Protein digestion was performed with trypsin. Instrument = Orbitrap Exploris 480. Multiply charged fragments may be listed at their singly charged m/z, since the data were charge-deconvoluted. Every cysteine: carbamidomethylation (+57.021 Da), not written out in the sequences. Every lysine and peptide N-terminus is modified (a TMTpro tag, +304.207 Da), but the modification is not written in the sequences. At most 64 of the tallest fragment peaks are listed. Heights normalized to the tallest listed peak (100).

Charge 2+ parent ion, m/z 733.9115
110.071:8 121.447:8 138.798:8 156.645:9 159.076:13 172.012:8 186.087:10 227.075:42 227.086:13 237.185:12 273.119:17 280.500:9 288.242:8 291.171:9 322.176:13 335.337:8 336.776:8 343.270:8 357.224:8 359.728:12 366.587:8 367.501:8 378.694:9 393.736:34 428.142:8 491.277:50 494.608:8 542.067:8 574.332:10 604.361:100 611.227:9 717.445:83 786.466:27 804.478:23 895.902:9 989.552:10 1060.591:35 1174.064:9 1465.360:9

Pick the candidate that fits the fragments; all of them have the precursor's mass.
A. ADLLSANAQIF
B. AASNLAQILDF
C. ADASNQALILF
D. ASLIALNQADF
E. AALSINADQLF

Best fit: A
Matches (b and y ions) = 6 for A, 0 for B, 1 for C, 0 for D and 1 for E.

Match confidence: very strong
Marked peaks: 159.08 = internal-SA, 186.09 = internal-AN, 273.12 = internal-SAN, 491.28 = b2, 604.36 = b3, 717.45 = b4, 786.47 = b5-H2O, 804.48 = b5, 989.55 = b7, 1060.59 = b8